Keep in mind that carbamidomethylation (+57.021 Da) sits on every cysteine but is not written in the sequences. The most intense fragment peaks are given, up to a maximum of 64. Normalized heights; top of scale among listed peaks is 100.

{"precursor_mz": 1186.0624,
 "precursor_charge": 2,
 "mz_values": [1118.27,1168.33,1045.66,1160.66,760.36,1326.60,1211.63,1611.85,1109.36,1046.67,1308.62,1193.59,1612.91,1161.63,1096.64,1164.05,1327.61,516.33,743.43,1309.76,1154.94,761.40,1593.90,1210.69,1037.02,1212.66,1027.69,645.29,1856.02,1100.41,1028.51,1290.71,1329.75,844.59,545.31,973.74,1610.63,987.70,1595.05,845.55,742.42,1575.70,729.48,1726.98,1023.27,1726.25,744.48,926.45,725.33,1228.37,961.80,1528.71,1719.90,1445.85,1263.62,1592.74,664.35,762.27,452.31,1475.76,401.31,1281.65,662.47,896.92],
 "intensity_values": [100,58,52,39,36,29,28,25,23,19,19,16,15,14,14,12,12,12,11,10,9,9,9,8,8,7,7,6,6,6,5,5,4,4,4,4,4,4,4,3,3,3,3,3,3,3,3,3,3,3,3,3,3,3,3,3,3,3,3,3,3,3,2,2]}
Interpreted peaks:
y5	545.31
y8	844.59
y10	1045.66
y11	1160.66
y14	1445.85
y15	1611.85
y16	1726.98
y17	1856.02
b3	401.31
b4	516.33
b5	645.29
b6	760.36
b7	926.45
b9	1096.64
b10	1211.63
b11	1326.60
b18(2+)	1037.02
b20(2+)	1109.36
y10-H2O	1027.69
y13-NH3	1329.75
y15-H2O	1593.90
b6-H2O	742.42
b10-H2O	1193.59
b11-H2O	1308.62
y7 or b6-NH3	743.43
b6 iso1	761.40
y10 iso1	1046.67
y11 iso1	1161.63
b10 iso1	1212.66
b11-H2O iso1	1309.76
b11 iso1	1327.61
y15-H2O iso1	1595.05
y15 iso1	1612.91
Sequence: AYR[Label:13C(6)15N(4)]DEDR[Label:13C(6)15N(4)]VADDSNTPTFVSGK[Label:13C(6)15N(2)]
Assignment confidence: 0.99
Lower-ranked matches: nothing close
Formula: C80[13C]18H151N19[15N]10O38 | Mass error: +0.9 ppm | Intensity explained: 63% | Cleavages seen: 12 of 20 | From protein: Glucose-6-phosphate 1-dehydrogenase (zwf, A0A0H3KGM7) | Residues: 305-325 | Precursor neutral mass: 2370.110 Da | Order taken from the database: A1-R3, V8-A9, S12-N13, T14-T16, F17-V18, S19-G20

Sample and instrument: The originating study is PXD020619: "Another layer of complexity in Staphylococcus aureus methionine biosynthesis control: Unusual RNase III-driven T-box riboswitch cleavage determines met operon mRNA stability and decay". The sample was taken from Staphylococcus aureus subsp. aureus str. Newman. Digestion of the proteins employed trypsin. Fragment tolerance: 0.5 m/z.